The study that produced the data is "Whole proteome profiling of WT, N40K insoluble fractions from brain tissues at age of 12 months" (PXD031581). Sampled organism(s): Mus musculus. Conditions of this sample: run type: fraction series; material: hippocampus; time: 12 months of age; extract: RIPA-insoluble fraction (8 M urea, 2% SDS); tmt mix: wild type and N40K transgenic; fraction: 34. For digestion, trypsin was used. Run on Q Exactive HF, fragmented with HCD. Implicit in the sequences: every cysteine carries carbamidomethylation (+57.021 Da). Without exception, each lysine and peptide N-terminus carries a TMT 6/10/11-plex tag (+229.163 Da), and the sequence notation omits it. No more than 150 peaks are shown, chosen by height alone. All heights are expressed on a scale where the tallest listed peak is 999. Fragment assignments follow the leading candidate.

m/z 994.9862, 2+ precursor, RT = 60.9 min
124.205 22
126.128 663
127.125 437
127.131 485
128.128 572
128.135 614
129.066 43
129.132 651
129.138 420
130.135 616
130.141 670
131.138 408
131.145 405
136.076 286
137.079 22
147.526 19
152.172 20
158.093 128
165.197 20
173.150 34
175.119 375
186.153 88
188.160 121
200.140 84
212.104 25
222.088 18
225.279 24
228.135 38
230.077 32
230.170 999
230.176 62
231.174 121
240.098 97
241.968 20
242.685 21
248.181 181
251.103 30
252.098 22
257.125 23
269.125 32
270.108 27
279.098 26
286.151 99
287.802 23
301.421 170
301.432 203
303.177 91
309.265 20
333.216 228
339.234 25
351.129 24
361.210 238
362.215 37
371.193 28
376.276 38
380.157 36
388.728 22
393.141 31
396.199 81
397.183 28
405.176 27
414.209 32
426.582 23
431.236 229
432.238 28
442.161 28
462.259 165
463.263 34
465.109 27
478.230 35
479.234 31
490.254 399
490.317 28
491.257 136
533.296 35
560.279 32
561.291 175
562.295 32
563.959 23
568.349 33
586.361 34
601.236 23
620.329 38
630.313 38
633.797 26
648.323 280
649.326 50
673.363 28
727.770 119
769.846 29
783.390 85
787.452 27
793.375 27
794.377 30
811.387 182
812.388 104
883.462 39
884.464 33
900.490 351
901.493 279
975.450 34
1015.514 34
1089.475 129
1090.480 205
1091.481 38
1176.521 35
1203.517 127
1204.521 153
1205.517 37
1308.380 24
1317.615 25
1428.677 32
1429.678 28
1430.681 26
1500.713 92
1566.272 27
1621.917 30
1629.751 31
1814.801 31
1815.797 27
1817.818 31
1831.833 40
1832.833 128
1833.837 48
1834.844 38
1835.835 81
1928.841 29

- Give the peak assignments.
  * 175.119 = y1 +R
* 303.177 = y2 +Q
* 431.236 = y3 +Q
* 560.279 = y4 +E
* 673.363 = y5 +I
* 900.490 = y7 +NI
* 1015.514 = y8 +D
* 1428.677 = y11 +SYY
* 361.210 = b1 +M
* 490.254 = b2 +E
* 561.291 = b3 +A
* 648.323 = b4 +S
* 811.387 = b5 +Y
* 1089.475 = b7 +YD
* 1203.517 = b8 +N
* 158.093 = y1-NH3
* 286.151 = y2-NH3
* 414.209 = y3-NH3
* 883.462 = y7-NH3
* 630.313 = b4-H2O
* 793.375 = b5-H2O
* 333.216 = a1
* 462.259 = a2
* 533.296 = a3
* 620.329 = a4
* 783.390 = a5
* 200.140 = NI-CO internal
* 228.135 = NI internal
* 230.077 = DN internal
* 251.103 = SY internal
* 257.125 = QQ internal
* 279.098 = YD internal
* 371.193 = IEQ internal
* 393.141 = YDN internal
* 442.161 = YYD internal
* 136.076 = immonium Y
* 230.170 = tag ion
* 126.128 = reporter ion
* 127.125 = reporter ion
* 127.131 = reporter ion
* 128.128 = reporter ion
* 128.135 = reporter ion
* 129.132 = reporter ion
* 129.138 = reporter ion
* 130.135 = reporter ion
* 130.141 = reporter ion
* 131.138 = reporter ion
* 131.145 = reporter ion
* 137.079 = immonium Y 13C
* 231.174 = tag ion 13C
* 362.215 = b1 13C
* 432.238 = y3 13C
* 463.263 = a2 13C
* 491.257 = b2 13C
* 562.295 = b3 13C
* 649.326 = b4 13C
* 812.388 = b5 13C
* 884.464 = y7-NH3 13C
* 901.493 = y7 13C
* 1204.521 = b8 13C
* 1205.517 = b8 13C2
* 1429.678 = y11 13C
* 1430.681 = y11 13C2

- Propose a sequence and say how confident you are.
  1. MEASYYDNIIEQQR	0.99

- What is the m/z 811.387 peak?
  At m/z 811.387 the ion is b5, which denotes the first 5 residues (MEASY), charge 1+.

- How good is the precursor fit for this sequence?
  Theory gives m/z 994.9829; the error is then +3.3 ppm.

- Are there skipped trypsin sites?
  There are none.